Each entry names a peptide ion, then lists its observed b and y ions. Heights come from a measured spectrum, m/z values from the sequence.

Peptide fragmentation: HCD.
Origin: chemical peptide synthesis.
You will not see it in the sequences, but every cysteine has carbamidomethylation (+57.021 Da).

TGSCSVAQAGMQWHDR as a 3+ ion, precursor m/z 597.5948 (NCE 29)
BEGIN PEAKS
159.076/593 (b2)
175.119/501 (y1)
246.108/207 (b3)
290.146/431 (y2)
371.175/41 (y5²⁺)
406.139/42 (b4)
427.205/503 (y3)
436.695/42 (y6²⁺)
465.206/212 (y7²⁺)
500.725/388 (y8²⁺)
564.754/235 (y9²⁺)
600.272/999 (y10²⁺)
613.284/583 (y4)
649.807/494 (y11²⁺)
693.323/908 (y12²⁺)
741.343/390 (y5)
816.854/420 (y14²⁺)
845.365/299 (y15²⁺)
872.383/248 (y6)
929.405/823 (y7)
1000.442/785 (y8)
1128.500/298 (y9)
1199.537/274 (y10)
END PEAKS

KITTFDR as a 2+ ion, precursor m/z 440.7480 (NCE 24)
BEGIN PEAKS
175.119/91 (y1)
242.186/86 (b2)
290.146/7 (y2)
320.158/3 (y5²⁺)
343.234/15 (b3)
376.701/4 (y6²⁺)
437.214/38 (y3)
444.282/5 (b4)
538.262/102 (y4)
591.350/3 (b5)
639.310/999 (y5)
706.377/36 (b6)
752.394/471 (y6)
END PEAKS

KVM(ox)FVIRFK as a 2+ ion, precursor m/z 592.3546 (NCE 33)
BEGIN PEAKS
147.113/999 (y1)
375.206/321 (b3)
445.768/155 (b7²⁺)
450.282/163 (y3)
528.307/439 (y8²⁺)
563.366/189 (y4)
662.435/188 (y5)
809.503/501 (y6)
956.539/479 (y7)
END PEAKS

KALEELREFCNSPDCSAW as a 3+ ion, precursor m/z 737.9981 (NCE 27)
BEGIN PEAKS
200.139/19 (b2)
205.097/999 (y1)
276.134/312 (y2)
313.223/20 (b3)
363.166/18 (y3)
485.272/16 (b8²⁺)
558.806/22 (b9²⁺)
571.309/27 (b5)
638.821/56 (b10²⁺)
695.843/118 (b11²⁺)
735.277/66 (y6)
739.359/479 (b12²⁺)
787.885/22 (b13²⁺)
845.399/359 (b14²⁺)
925.414/192 (b15²⁺)
968.930/304 (b16²⁺)
1004.449/679 (b17²⁺)
1116.605/30 (b9)
1477.710/29 (b12)
END PEAKS

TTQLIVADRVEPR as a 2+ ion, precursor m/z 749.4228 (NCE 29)
BEGIN PEAKS
175.119/55 (y1)
203.103/13 (b2)
272.172/999 (y2)
331.161/58 (b3)
386.209/11 (y6²⁺)
401.214/22 (y3)
444.245/106 (b4)
471.262/12 (y8²⁺)
500.283/23 (y4)
527.804/11 (y9²⁺)
557.329/51 (b5)
584.346/12 (y10²⁺)
648.375/32 (y11²⁺)
656.384/198 (y5)
656.398/198 (b6)
698.899/20 (y12²⁺)
771.411/9 (y6)
842.448/36 (y7)
842.462/36 (b8)
941.516/16 (y8)
998.563/14 (b9)
1054.600/9 (y9)
1097.631/10 (b10)
1226.674/508 (b11)
1323.727/11 (b12)
END PEAKS

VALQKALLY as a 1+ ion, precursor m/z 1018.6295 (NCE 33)
BEGIN PEAKS
171.113/219 (b2)
284.197/292 (b3)
295.165/17 (y2)
412.255/280 (b4)
540.350/189 (b5)
607.381/246 (y5)
611.388/999 (b6)
724.472/679 (b7)
735.440/33 (y6)
837.556/296 (b8)
END PEAKS